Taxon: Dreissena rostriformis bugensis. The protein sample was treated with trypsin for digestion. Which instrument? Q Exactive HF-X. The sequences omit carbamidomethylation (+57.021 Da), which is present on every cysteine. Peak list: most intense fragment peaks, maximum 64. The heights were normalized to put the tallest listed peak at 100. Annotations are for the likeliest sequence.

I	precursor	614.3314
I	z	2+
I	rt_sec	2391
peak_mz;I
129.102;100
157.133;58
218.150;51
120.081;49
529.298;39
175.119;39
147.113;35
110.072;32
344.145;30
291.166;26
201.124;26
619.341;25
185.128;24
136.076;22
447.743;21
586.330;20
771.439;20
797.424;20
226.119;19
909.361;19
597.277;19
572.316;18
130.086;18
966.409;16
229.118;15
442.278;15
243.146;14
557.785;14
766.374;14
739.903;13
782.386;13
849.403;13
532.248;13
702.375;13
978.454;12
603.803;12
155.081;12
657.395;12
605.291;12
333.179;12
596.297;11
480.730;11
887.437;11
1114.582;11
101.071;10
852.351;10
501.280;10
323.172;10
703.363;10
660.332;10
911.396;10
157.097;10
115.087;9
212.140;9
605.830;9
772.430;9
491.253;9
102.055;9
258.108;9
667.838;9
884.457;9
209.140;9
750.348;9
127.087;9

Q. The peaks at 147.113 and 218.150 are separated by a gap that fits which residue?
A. They sit 71.037 apart, and that matches alanine (A) (residue mass 71.037).

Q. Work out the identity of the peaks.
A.
- 147.113: y1 +K
- 218.150: y2 +A
- 333.179: y3 +D
- 529.298: y5 +PV
- 657.395: y6 +K
- 771.439: y7 +N
- 1114.582: y10 +DDL
- 557.785: y10(2+)
- 229.118: b2 +ID
- 344.145: b3 +D
- 129.102: y1-H2O
- 130.086: y1-NH3
- 201.124: a2

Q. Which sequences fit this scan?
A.
#1 IDDLNKPVDAK (prob. 99%)